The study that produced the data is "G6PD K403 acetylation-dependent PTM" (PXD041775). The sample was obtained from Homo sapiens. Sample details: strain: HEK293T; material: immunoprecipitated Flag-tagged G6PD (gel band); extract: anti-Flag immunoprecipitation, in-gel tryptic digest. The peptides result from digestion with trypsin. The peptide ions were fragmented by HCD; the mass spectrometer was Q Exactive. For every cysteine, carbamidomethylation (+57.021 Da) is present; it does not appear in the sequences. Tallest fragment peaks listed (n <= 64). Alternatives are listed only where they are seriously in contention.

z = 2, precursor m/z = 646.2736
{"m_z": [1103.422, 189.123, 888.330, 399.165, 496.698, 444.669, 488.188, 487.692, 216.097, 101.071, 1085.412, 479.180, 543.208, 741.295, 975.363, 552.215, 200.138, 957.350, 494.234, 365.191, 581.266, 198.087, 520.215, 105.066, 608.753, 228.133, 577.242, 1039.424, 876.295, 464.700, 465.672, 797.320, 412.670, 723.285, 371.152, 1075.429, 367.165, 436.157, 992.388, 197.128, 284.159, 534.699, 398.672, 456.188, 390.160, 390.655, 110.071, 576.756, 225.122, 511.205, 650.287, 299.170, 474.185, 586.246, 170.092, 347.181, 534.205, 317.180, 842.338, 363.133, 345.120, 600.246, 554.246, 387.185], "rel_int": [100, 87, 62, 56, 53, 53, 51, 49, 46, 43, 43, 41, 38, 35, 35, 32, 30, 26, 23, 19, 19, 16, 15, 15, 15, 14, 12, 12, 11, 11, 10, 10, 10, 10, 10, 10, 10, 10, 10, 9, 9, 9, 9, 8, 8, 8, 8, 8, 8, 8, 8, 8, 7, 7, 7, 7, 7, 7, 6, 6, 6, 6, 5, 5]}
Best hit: NIHESCM(+15.99)SQIG
Match probability: 0.99
Formula: C50H82N16O20S2 | Calculated mass: 1290.5333 Da | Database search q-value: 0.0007 | Source protein: Glucose-6-phosphate 1-dehydrogenase (G6PD, P11413) | Protein positions: 153-163 | Neutral mass: 1290.533 Da
Matched peaks:
101.071,Q immonium
110.071,H immonium
189.123,y2
198.087,int SQ-H2O
200.138,a2
216.097,int SQ
228.133,b2
299.170,y3-H2O
317.180,y3
345.120,int M(+15.99)SQ-H2O
347.181,b3-H2O
363.133,int M(+15.99)SQ
365.191,b3
371.152,b6 2+
387.185,y4-NH3
436.157,b7-NH3 2+
444.669,b7 2+
479.180,b8-H2O 2+
488.188,b8 2+
494.234,b4
543.208,b9-H2O 2+
552.215,b9 2+
581.266,b5
600.246,b10-NH3 2+
608.753,b10 2+
723.285,b6-H2O
741.295,b6
888.330,b7
957.350,b8-H2O
975.363,b8
1039.424,b9-CH4SO
1075.429,a9
1085.412,b9-H2O
1103.422,b9